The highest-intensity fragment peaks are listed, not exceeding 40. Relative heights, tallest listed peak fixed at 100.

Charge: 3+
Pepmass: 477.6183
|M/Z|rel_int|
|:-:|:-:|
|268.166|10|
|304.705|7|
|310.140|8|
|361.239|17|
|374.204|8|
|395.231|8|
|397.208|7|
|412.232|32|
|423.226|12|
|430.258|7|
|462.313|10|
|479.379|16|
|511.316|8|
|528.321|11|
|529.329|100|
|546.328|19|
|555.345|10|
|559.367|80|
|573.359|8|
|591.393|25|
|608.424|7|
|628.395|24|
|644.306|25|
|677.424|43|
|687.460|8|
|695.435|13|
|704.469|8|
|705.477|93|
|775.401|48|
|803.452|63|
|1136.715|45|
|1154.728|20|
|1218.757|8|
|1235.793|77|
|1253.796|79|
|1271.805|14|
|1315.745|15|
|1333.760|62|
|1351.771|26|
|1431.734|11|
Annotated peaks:
y6: 803.452
b3: 361.239
b5: 529.329
b6: 628.395
y4-H3PO4: 479.379
y4-H2O: 559.367
y5-H3PO4: 608.424
y5-H3PO4²⁺: 304.705
y6-H3PO4: 705.477
b5-H2O: 511.316
int. VPA: 268.166
int. EVPA: 397.208
Top candidate: K(+4.03)EVPAVPET(+79.97)LK(+4.03)K(+4.03)
Posterior probability: 0.90
Close rivals: none found
Modified residues: a SILAC label on K1, phosphorylation on T9, a SILAC label on K11 and a SILAC label on K12; Chemical formula: C61H96[2H]12N15O21P; Calculated monoisotopic mass: 1429.8335 Da; Precursor error: -0.3 ppm; Explained intensity: 40%; Bond coverage: 3 of 11; Protein match: Large ribosomal subunit protein uL30 (RPL7, P18124); Residues: 9-20; Protein's organism: Homo sapiens; Observed mass: 1429.833 Da

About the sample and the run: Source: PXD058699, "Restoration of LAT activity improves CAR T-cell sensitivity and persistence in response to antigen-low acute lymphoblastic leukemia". This one is from Homo sapiens. For digestion, trypsin was used. Recorded on Q Exactive HF-X. Fragment m/z values are singly charged equivalents where a charge could be assigned, and as recorded otherwise.